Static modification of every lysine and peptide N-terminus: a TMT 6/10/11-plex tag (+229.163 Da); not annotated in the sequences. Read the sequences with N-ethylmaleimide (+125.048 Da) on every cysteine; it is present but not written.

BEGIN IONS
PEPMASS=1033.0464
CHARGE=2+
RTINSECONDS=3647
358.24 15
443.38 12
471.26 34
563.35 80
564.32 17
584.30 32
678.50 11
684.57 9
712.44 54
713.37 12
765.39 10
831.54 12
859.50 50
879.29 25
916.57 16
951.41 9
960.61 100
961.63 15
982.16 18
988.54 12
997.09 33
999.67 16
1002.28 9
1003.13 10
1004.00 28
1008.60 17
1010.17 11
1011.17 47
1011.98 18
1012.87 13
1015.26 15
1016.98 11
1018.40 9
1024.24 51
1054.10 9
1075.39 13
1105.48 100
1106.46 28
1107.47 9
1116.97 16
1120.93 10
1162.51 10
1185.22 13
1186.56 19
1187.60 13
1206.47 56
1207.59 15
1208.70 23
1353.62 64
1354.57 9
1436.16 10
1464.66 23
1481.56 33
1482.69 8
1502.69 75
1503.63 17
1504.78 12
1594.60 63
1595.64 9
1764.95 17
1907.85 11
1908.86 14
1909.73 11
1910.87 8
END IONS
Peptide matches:
1. AGILQFTPENSDSTLSR (0.99)
PTMs: only the fixed ones
From protein: Dystonin (Dst, Q91ZU6)
Organism: Mus musculus
Precursor neutral mass: 2064.078 Da
Order not shown by the fragments: P8-E9, S11-D12, S13-R17
Ion assignments:
b2	358.24
a3	443.38
b3	471.26
y5	563.35
y5 M+1	564.32
b4	584.30
b5	712.44
b5 M+1	713.37
y7	765.39
a6	831.54
b6	859.50
y8	879.29
b7	960.61
b7 M+1	961.63
p-H2O 2+	1024.24
y10	1105.48
y10 M+1	1106.46
b9	1186.56
b9 M+1	1187.60
y11	1206.47
y11 M+1	1207.59
y12	1353.62
y12 M+1	1354.57
y13-NH3	1464.66
y13	1481.56
y13 M+1	1482.69
b12	1502.69
b12 M+1	1503.63
y14	1594.60
y14 M+1	1595.64
y16	1764.95

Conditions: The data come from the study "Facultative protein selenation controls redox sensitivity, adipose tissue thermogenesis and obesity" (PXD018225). Sample source (organism): Mus musculus. The protease here was trypsin. Fragmentation: CID; instrument: LTQ Orbitrap Velos. Expect fragment mass errors of up to 0.5 m/z.